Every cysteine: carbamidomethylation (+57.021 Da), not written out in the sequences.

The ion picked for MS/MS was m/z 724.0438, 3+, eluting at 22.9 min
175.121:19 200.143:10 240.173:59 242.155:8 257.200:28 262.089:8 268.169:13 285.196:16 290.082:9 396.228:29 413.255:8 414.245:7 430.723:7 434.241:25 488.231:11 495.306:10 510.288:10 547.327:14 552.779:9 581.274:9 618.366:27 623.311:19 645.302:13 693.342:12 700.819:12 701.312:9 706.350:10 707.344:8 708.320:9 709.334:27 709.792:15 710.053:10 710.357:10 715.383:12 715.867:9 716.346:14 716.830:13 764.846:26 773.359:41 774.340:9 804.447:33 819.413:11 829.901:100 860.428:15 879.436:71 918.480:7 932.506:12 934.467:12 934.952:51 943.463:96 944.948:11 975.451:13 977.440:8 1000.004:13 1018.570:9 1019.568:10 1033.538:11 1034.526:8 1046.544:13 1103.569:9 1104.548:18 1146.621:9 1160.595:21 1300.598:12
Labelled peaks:
y(1)	175.121
internal IQ	242.155
a(2)	257.200
b(2)-NH3	268.169
b(2)	285.196
b(3)-NH3	396.228
b(3)	413.255
y(7)++	430.723
y(8)++	488.231
b(4)-NH3	495.306
y(10)++	581.274
y(11)++	645.302
y(12)-NH3++	700.819
y(12)++	709.334
y(13)-NH3++	764.846
y(13)++	773.359
y(14)++	829.901
y(7)	860.428
y(15)++	879.436
y(16)-H2O++	934.467
y(16)-NH3++	934.952
y(16)++	943.463
y(8)	975.451
y(17)++	1000.004
Ranking: {"K[+43.0058]IQVLQQQADDAEERAER": 0.90}
Modifications: carbamylation on K1
Theoretical neutral mass: 2169.0774 Da
Precursor error: +14.8 ppm
Share of listed intensity explained: 55%
Backbone bonds with an ion: 11 of 17
Neutral mass: 2169.110 Da
Order not fixed by the main ion series: A9-D10, A12-E17

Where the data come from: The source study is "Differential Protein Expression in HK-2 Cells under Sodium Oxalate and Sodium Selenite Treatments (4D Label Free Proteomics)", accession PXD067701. Origin (species): Homo sapiens. The digesting enzyme was trypsin. Peptides were fragmented with HCD and the spectra were recorded on Q Exactive.